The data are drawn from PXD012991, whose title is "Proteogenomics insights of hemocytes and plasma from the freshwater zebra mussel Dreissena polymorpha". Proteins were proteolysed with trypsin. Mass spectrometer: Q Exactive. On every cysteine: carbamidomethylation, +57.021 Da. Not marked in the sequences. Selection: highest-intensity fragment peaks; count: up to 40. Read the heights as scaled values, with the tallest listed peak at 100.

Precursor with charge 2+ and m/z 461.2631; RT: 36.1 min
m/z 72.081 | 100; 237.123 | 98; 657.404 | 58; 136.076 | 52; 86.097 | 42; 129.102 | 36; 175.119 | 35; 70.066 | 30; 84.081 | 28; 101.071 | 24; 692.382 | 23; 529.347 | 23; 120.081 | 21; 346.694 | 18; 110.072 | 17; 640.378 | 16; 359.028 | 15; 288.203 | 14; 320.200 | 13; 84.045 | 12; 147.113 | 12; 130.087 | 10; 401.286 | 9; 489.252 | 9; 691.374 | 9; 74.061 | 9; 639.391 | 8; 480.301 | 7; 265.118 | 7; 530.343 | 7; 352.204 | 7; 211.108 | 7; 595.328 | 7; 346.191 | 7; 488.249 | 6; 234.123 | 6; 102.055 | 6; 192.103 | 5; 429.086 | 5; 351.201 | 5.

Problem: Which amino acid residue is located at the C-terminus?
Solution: That is arginine (R).

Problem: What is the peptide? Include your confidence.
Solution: TYQQILR [99%]

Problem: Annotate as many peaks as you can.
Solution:
- 74.061: a(1)+
- 84.045: imm. Q-NH3
- 86.097: imm. L/I
- 101.071: imm. Q
- 136.076: imm. Y
- 175.119: y(1)+
- 237.123: a(2)+
- 265.118: b(2)+
- 288.203: y(2)+
- 401.286: y(3)+
- 529.347: y(4)+
- 640.378: y(5)-NH3+
- 657.404: y(5)+

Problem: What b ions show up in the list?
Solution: b2.